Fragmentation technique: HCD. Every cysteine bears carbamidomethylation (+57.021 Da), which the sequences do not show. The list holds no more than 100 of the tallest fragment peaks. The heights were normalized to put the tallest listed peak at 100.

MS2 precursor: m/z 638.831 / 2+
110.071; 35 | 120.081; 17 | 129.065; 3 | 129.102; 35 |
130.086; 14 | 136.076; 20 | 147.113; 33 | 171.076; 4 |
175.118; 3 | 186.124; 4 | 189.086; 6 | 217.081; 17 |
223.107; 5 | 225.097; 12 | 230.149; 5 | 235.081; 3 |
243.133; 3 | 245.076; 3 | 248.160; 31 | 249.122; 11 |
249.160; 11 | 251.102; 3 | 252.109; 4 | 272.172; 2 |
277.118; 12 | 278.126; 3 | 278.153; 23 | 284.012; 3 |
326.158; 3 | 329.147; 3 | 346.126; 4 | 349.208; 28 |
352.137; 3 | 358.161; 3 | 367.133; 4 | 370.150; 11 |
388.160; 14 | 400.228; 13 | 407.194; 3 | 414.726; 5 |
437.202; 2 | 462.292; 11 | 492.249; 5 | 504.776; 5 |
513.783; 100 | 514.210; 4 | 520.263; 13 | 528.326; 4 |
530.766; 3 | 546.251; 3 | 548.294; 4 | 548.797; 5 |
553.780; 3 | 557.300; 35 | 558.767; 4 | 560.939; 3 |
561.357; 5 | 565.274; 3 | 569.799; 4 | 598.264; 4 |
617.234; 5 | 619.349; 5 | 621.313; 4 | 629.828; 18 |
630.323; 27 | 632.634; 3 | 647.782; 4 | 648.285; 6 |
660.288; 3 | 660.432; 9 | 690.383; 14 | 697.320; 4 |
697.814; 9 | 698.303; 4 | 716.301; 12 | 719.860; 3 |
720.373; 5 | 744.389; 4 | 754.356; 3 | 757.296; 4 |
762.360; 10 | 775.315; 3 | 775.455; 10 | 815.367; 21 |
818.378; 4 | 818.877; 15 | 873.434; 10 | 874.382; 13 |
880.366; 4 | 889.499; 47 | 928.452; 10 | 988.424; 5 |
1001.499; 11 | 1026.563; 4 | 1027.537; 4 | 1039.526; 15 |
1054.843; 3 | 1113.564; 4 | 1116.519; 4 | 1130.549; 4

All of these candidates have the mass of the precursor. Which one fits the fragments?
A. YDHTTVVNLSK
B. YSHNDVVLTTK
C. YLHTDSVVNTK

Candidate B. Matched b and y ions by option: 3 for A, 18 for B and 4 for C.

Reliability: 99%
Peak identities: {"immonium H": 110.071, "y1-H2O+": 129.102, "y1-NH3+": 130.086, "immonium Y": 136.076, "y1+": 147.113, "a2+": 223.107, "internal SH": 225.097, "y2-H2O+": 230.149, "y2+": 248.160, "b2+": 251.102, "internal HN": 252.109, "internal NDV": 329.147, "y3+": 349.208, "internal HND": 367.133, "b3-H2O+": 370.150, "b3+": 388.160, "y4+": 462.292, "y9-H2O++": 504.776, "y9++": 513.783, "y10-H2O++": 548.294, "y10++": 557.300, "y5+": 561.357, "b5+": 617.234, "p-H2O++": 629.828, "p-NH3++": 630.323, "y6+": 660.432, "b6+": 716.301, "y7+": 775.455, "b7+": 815.367, "y8+": 889.499, "b8+": 928.452, "y9+": 1026.563, "b10+": 1130.549}